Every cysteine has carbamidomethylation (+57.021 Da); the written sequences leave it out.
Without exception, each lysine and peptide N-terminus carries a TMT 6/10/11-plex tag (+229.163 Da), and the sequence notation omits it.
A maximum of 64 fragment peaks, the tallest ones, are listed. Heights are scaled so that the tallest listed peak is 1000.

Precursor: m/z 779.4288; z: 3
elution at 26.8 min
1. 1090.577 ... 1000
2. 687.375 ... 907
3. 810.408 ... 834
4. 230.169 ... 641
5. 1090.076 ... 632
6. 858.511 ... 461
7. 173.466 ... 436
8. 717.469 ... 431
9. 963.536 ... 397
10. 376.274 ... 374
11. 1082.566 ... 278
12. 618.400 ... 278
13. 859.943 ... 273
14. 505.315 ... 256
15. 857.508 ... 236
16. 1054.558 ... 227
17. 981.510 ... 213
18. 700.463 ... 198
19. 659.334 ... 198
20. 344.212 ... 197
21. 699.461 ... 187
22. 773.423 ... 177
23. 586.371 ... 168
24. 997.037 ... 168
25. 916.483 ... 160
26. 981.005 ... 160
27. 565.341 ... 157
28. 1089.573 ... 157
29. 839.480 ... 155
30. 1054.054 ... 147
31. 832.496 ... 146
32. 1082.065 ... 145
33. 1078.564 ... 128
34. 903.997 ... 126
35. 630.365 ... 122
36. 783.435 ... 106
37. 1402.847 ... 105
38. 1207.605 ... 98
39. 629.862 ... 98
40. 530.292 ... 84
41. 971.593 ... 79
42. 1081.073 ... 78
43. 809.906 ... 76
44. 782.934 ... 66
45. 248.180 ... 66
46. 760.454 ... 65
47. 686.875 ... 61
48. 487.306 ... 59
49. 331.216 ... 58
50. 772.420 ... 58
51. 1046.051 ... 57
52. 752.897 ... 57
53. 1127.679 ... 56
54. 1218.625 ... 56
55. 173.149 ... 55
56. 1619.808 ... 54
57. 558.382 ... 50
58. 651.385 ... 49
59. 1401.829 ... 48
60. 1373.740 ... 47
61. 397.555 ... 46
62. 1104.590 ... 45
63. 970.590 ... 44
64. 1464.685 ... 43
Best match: NWELKEDMDVIEK
Confidence: confident, 99%
PTMs: only the fixed ones
Formula: C96[13C]12H173N20[15N]3O31S
Bonds covered: 12 of 12
Observed mass: 2335.265 Da
Identified fragments: 376.274 is y_1, 505.315 is y_2, 618.400 is y_3, 717.469 is y_4, 832.496 is y_5, 963.536 is y_6, 1078.564 is y_7, 1207.605 is y_8, 782.934 is y_9++, 839.480 is y_10++, 903.997 is y_11++, 997.037 is y_12++, 344.212 is b_1, 530.292 is b_2, 659.334 is b_3, 772.420 is b_4, 565.341 is b_5++, 629.862 is b_6++, 1373.740 is b_7, 687.375 is b_7++, 752.897 is b_8++, 1619.808 is b_9, 810.408 is b_9++, 859.943 is b_10++, 916.483 is b_11++, 981.005 is b_12++, 487.306 is y_2-H2O, 699.461 is y_4-H2O, 773.423 is parent-H2O+++, 230.169 is cleaved tag, 630.365 is b_6++ M+1, 783.435 is y_9++ M+1, 981.510 is b_12++ M+1

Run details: The origin of the sample is Thermochaetoides thermophila. The sample: strain: CGMCC 3.17990; material: mycelium; medium: CCM medium; time: 3 days growth; temperature: 30, 50 and 55 °C mixed in one TMT set; fraction: 11. Proteins were cut into peptides with trypsin. Acquired on Q Exactive Plus with HCD.